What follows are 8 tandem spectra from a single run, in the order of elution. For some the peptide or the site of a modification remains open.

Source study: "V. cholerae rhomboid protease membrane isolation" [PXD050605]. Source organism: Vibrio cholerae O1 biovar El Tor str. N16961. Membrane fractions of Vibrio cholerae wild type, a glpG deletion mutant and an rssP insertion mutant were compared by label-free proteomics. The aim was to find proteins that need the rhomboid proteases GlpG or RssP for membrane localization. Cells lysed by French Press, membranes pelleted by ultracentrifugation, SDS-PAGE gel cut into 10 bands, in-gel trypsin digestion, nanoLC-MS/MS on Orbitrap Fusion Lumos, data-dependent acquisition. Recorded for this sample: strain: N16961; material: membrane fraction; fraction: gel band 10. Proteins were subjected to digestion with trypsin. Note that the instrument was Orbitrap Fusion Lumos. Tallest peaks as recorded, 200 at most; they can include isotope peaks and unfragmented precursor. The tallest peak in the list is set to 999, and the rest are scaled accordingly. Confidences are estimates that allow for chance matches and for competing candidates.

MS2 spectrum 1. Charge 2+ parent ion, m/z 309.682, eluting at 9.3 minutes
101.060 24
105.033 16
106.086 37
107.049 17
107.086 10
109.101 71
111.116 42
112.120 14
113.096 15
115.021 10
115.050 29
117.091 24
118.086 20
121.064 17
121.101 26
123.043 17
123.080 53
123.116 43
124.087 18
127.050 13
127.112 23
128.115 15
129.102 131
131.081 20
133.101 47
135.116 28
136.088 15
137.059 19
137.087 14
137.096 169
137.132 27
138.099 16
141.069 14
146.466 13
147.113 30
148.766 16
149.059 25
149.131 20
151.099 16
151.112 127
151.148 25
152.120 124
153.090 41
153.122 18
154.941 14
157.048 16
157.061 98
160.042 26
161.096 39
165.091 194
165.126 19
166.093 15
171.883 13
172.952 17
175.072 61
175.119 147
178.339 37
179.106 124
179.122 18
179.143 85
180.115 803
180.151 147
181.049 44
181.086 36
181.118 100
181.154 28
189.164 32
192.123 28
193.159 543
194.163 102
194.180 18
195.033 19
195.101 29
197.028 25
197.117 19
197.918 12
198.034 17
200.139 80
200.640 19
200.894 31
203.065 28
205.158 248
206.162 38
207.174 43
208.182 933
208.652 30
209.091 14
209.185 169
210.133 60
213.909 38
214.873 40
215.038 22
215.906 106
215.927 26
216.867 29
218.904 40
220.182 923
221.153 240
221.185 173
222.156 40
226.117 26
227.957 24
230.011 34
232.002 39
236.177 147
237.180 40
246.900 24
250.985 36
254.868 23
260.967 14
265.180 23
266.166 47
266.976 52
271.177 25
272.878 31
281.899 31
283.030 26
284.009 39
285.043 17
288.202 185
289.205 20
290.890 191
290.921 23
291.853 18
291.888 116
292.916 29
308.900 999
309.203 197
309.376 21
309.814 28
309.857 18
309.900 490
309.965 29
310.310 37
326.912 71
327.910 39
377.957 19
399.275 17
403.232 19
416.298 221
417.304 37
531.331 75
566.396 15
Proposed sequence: not identified

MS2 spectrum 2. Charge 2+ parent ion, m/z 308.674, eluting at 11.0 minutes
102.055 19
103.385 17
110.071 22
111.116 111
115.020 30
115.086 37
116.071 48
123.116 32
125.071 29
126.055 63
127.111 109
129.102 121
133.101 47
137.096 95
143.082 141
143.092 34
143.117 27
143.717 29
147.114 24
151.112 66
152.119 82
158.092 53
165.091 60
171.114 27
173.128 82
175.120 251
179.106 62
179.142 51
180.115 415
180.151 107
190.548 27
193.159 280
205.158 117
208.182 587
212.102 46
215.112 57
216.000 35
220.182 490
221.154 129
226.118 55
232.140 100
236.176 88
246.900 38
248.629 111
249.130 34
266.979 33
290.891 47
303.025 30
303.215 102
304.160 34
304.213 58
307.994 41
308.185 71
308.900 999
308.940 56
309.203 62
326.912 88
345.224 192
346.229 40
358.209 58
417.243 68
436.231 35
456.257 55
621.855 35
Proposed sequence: unidentified

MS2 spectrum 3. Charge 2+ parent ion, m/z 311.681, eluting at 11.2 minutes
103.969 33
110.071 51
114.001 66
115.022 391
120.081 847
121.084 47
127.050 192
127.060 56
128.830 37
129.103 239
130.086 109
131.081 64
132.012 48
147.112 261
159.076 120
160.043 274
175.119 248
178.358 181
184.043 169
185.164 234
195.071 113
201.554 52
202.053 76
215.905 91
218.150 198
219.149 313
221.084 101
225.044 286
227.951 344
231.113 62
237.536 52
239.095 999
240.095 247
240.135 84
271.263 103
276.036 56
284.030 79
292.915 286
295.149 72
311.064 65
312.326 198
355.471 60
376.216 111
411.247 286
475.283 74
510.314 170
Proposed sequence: unidentified

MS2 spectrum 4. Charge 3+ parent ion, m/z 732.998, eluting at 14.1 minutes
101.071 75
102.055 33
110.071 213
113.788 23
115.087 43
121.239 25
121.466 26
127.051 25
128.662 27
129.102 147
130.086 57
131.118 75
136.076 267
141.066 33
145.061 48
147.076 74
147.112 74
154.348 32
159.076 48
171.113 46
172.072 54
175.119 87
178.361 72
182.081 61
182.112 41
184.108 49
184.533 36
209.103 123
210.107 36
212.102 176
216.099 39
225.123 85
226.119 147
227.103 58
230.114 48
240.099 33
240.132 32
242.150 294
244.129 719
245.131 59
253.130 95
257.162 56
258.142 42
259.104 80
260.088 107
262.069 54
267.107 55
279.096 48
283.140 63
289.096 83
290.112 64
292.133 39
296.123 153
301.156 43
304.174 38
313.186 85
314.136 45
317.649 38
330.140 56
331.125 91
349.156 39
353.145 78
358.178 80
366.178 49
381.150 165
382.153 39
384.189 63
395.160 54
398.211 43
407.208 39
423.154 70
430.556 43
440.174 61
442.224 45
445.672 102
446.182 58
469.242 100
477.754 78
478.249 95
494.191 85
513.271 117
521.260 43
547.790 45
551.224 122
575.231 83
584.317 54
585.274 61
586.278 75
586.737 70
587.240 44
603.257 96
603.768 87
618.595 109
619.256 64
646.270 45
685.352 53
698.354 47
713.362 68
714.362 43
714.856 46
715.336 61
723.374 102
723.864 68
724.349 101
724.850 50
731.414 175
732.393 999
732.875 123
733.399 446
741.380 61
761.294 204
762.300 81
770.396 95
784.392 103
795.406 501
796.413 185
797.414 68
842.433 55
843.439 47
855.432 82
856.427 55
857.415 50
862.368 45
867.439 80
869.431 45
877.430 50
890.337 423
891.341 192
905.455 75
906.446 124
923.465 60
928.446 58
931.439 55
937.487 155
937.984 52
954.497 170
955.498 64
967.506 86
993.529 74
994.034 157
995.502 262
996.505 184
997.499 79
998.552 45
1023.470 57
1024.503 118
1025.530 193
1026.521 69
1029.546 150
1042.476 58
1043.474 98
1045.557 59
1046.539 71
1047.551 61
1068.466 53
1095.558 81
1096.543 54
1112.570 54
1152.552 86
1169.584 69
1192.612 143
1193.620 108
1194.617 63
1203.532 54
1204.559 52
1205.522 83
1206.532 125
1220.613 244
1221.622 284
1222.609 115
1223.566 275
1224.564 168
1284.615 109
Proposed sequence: none found

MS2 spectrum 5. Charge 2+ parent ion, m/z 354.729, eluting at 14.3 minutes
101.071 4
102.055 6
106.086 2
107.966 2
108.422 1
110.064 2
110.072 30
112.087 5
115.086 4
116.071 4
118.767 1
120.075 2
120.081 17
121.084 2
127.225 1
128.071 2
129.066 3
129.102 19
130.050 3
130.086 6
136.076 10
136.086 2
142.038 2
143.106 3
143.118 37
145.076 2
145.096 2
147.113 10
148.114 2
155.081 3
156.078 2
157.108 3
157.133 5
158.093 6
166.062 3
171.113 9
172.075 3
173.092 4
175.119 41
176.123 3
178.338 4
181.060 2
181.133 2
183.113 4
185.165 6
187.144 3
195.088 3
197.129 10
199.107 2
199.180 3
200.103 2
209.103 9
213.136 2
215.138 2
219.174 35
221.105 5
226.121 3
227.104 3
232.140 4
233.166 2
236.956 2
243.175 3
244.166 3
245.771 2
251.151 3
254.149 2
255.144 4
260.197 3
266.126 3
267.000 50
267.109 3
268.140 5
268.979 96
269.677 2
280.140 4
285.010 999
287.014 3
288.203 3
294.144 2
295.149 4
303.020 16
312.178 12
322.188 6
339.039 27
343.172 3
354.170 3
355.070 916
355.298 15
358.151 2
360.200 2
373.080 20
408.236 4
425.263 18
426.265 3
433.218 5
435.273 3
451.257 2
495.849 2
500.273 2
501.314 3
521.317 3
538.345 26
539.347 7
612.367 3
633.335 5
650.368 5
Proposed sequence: unidentified

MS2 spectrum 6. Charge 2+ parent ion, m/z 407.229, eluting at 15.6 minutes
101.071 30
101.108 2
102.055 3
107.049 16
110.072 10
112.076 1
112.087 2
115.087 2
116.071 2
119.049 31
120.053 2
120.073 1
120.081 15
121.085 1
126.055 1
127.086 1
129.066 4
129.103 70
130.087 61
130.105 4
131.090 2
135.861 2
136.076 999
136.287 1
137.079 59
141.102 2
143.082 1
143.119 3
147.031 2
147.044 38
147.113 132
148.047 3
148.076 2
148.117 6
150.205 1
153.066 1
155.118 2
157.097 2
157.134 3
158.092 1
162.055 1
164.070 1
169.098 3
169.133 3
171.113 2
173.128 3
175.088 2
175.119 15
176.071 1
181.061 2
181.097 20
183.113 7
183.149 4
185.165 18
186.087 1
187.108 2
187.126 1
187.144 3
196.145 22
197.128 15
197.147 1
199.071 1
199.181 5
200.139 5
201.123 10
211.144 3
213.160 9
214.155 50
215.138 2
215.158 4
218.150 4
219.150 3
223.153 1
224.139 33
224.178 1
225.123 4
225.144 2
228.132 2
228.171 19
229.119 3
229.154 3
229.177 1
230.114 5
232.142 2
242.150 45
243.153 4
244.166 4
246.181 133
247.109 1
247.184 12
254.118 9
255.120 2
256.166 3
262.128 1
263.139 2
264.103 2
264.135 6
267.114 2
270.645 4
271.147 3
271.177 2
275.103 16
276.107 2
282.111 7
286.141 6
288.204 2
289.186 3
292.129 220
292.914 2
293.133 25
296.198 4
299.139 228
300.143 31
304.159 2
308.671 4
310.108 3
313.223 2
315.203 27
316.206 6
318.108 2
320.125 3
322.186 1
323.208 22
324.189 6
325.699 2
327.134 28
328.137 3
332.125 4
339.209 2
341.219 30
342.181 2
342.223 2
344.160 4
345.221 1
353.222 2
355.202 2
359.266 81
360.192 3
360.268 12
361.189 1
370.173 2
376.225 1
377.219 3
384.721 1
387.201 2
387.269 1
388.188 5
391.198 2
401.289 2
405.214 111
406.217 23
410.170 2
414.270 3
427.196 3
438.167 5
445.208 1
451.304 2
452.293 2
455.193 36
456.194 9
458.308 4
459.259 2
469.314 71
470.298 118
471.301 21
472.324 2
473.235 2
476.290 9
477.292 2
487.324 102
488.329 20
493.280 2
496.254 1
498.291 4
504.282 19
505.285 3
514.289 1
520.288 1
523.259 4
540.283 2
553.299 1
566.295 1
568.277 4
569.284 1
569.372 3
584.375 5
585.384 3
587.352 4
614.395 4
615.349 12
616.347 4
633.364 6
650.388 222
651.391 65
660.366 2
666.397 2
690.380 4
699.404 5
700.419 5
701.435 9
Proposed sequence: no peptide assigned

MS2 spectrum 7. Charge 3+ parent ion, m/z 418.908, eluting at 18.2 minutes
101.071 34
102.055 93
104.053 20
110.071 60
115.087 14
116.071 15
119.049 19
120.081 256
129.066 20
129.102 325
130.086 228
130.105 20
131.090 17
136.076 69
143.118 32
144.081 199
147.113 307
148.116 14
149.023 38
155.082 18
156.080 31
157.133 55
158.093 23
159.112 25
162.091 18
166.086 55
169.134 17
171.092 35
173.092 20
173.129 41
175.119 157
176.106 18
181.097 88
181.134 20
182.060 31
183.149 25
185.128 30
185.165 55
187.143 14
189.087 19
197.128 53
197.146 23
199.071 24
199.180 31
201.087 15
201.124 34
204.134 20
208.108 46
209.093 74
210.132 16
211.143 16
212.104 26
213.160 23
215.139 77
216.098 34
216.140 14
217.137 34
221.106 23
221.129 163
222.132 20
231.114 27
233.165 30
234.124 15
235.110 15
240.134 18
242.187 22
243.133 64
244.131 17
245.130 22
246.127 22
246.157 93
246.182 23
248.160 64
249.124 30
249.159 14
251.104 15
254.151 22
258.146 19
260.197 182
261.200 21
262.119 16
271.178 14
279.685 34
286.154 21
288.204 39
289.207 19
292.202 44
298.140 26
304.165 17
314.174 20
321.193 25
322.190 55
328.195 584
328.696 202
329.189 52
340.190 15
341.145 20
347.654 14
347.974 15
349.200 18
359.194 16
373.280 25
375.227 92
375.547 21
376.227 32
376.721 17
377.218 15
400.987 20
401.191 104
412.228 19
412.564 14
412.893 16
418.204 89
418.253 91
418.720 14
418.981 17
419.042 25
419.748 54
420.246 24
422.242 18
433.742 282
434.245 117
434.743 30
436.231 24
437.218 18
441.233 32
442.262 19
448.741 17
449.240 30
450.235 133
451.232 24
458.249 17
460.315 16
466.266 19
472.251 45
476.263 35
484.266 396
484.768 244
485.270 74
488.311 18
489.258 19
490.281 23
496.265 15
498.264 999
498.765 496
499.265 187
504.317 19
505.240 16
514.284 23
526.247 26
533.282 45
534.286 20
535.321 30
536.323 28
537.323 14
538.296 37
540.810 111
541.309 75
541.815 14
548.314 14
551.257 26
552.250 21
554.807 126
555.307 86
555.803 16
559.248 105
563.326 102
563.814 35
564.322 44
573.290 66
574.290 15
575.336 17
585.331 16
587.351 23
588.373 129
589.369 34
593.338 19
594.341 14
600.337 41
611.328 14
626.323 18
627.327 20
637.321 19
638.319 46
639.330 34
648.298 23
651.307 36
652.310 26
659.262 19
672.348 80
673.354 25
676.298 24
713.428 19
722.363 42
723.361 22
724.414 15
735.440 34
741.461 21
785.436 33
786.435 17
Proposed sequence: unknown

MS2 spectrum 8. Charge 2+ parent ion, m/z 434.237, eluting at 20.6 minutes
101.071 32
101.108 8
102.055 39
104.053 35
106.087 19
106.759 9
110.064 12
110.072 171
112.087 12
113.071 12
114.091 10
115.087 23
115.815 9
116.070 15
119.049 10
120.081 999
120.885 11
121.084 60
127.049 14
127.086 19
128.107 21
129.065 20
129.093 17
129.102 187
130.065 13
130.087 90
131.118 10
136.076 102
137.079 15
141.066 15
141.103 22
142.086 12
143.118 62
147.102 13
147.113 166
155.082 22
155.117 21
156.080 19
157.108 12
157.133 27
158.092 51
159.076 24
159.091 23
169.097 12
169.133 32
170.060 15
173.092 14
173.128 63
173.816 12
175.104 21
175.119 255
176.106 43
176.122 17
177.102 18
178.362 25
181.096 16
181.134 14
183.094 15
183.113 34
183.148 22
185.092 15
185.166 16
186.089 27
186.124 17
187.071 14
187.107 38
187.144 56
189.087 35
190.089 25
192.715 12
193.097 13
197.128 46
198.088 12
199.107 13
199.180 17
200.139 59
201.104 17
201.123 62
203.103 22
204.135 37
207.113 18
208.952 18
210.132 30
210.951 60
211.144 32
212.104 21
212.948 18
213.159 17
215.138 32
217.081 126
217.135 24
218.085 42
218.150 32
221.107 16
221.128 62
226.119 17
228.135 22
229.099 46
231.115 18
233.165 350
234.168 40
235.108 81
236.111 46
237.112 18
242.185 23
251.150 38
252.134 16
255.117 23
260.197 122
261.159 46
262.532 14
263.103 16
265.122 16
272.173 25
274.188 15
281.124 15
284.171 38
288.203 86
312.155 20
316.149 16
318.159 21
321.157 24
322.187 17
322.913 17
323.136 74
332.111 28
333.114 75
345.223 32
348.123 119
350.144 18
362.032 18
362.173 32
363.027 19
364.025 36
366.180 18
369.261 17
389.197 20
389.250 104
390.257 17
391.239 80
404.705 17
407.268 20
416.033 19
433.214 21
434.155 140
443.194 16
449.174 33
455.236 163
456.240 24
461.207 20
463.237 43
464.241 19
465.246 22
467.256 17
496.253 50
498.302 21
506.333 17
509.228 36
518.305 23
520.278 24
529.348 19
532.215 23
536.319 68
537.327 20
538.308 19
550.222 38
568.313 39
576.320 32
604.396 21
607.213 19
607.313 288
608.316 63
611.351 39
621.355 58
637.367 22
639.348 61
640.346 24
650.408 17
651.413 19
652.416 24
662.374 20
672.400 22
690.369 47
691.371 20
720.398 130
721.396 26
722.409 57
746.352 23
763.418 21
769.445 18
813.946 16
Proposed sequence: M(ox)VDVFIK, low
Fragment annotation: 101.11 [Imm-K] | 104.05 [Imm-M] | 120.08 [Imm-F] | 121.08 [Imm-F isotope] | 129.10 [y(1)-H2O+] | 130.09 [y(1)-NH3+] | 147.11 [y(1)+] | 183.11 [b(2)-CH4SO+] | 229.10 [b(2)-H2O+] | 242.19 [y(2)-H2O+] | 260.20 [y(2)+] | 362.17 [DVF internal] | 407.27 [y(3)+] | 433.21 [a(4)+] | 443.19 [b(4)-H2O+] | 461.21 [b(4)+] | 506.33 [y(4)+] | 621.36 [y(5)+]